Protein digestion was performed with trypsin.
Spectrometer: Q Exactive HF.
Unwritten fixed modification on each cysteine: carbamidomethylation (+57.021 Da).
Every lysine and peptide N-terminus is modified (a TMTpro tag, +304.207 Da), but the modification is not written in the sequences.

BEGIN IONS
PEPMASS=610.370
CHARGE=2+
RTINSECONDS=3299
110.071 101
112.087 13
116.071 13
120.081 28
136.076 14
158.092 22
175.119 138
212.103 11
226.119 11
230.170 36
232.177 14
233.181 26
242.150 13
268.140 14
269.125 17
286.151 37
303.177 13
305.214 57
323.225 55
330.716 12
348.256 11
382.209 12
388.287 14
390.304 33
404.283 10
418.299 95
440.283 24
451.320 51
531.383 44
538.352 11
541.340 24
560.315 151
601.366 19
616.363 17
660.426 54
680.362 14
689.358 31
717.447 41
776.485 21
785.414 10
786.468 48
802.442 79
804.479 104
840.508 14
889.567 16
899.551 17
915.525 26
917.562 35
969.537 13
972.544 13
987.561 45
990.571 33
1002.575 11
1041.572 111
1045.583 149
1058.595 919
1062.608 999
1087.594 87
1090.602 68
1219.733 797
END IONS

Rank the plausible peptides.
{"LLEGSLQR": 0.99}

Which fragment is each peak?
precursor (1219.733), y5 (560.315), y1 (175.119), b5 (804.479), b1 (418.299), y7 (802.442), tag ion (305.214), b3 (660.426), b5-H2O (786.468), b2 (531.383), b4 (717.447), y2-NH3 (286.151), b6 (917.562), a1 (390.304), y6 (689.358), y1-NH3 (158.092), a5 (776.485), precursor-H2O++ (601.366), b6-H2O (899.551), a6 (889.567), immonium R-NH3 (112.087), y2 (303.177), y7-NH3 (785.414)

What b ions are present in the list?
b1, b2, b3, b4, b5 and b6.

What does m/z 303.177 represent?
The ion y2 gives the peak at m/z 303.177; it corresponds to the last 2 residues (QR), charge 1+.

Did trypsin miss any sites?
None were missed.